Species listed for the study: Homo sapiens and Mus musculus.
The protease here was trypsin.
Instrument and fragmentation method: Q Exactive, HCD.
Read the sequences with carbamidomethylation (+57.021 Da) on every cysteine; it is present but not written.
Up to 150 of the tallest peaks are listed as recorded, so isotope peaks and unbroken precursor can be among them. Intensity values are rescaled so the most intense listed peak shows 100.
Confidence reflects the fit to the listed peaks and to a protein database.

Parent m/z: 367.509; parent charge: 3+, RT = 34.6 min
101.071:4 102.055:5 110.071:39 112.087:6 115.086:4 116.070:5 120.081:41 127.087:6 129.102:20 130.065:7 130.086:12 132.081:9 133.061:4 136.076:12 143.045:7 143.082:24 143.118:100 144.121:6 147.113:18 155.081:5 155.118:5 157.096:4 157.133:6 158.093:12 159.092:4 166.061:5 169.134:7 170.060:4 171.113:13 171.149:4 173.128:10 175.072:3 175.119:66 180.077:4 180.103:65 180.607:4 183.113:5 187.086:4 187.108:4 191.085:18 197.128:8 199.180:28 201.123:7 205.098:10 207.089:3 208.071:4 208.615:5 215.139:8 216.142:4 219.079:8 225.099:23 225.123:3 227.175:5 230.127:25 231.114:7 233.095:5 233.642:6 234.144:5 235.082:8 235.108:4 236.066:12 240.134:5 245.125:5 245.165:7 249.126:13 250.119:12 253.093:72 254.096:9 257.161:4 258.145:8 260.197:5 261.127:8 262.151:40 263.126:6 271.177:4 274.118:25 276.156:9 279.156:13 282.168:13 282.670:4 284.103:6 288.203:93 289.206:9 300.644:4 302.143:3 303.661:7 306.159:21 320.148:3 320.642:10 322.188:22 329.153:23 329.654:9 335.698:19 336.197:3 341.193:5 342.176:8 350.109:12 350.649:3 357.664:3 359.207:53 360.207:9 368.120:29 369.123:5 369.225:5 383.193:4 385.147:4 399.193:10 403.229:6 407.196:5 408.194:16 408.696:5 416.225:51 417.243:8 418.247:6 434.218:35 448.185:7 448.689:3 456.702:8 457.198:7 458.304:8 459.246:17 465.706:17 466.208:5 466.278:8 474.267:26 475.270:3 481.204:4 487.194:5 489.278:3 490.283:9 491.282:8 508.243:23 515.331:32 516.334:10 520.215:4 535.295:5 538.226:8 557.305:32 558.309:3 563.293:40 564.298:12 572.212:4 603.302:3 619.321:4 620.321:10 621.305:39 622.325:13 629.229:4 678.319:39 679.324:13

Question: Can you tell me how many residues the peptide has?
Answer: Residue count: 10.

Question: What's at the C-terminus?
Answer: Arginine, written R.

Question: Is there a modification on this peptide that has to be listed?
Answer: None to report.

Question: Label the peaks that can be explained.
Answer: 175.12 -> y1 +R | 262.15 -> y2 +S | 359.21 -> y3 +P | 180.10 -> y3++ | 416.23 -> y4 +G | 208.62 -> y4++ | 563.29 -> y5 +F | 678.32 -> y6 +D | 408.19 -> y7++ +H | 465.71 -> y8++ +D | 171.11 -> b2 +GL | 538.23 -> b5 +DHD | 158.09 -> y1-NH3 | 245.13 -> y2-NH3 | 341.19 -> y3-H2O | 342.18 -> y3-NH3 | 456.70 -> y8-H2O++ | 457.20 -> y8-NH3++ | 520.22 -> b5-H2O | 143.12 -> a2 | 258.15 -> a3 | 368.12 -> internal DHD | 481.20 -> internal LDHD | 110.07 -> imm. H | 112.09 -> imm. R-NH3 | 120.08 -> imm. F | 144.12 -> a2 13C | 180.61 -> y3++ 13C | 369.12 -> internal DHD 13C | 408.70 -> y7++ 13C | 466.21 -> y8++ 13C | 564.30 -> y5 13C | 679.32 -> y6 13C

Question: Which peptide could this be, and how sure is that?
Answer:
* GLDHDFGPSR - 0.99

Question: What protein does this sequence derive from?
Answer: Tight junction protein 2 (TJP2, Q9UDY2, Homo sapiens), residues 224 to 233.

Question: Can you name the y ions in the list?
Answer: y1, y2, y3, y4, y5, y6, y7 and y8.

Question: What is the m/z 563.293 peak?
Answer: What appears at m/z 563.293 is y5, namely the last 5 residues (FGPSR), charge 1+.